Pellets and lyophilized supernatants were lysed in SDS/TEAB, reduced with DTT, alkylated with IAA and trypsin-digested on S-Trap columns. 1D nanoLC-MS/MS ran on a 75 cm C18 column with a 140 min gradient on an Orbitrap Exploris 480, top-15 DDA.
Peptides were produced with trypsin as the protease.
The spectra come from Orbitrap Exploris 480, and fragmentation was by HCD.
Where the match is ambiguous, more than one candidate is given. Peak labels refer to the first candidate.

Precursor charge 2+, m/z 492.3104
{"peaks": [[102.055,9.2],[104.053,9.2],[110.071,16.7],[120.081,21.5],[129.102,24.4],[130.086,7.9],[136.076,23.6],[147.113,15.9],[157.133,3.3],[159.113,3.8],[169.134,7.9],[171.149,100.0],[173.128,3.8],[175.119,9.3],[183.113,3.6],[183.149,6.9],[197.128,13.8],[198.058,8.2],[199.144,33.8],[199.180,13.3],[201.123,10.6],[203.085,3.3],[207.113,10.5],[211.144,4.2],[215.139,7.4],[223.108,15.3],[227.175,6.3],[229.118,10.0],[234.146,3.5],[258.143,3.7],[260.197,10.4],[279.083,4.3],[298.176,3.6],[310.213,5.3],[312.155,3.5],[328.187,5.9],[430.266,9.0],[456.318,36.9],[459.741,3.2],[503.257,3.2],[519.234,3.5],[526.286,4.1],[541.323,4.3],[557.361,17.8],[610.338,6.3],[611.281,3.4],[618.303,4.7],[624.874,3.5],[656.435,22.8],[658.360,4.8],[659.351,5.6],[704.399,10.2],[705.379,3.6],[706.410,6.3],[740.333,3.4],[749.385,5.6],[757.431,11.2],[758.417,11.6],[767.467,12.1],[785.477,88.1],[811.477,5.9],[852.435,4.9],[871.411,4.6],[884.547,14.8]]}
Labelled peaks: 147.113 [y1] | 260.197 [y2] | 456.318 [y4] | 557.361 [y5] | 656.435 [y6] | 785.477 [y7] | 884.547 [y8] | 199.144 [b2] | 328.187 [b3] | 129.102 [y1-H2O] | 130.086 [y1-NH3] | 767.467 [y7-H2O] | 706.410 [b7-H2O] | 171.149 [a2] | 169.134 [internal PV-CO] | 173.128 [internal VT-CO] | 183.113 [internal VT-H2O] | 197.128 [internal PV] | 201.123 [internal VT] | 229.118 [internal VE] | 298.176 [internal VTP] | 310.213 [internal PVL] | 102.055 [immonium E]
Suggested sequence: VVEVTPVLK
Match confidence: 0.99
Modified residues: none
Elemental formula: C46H82N10O13
Precursor mass error: -0.0 ppm
Explained intensity: 61%
Bonds covered: 7 of 8
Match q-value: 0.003
Specificity: one end was not made by the enzyme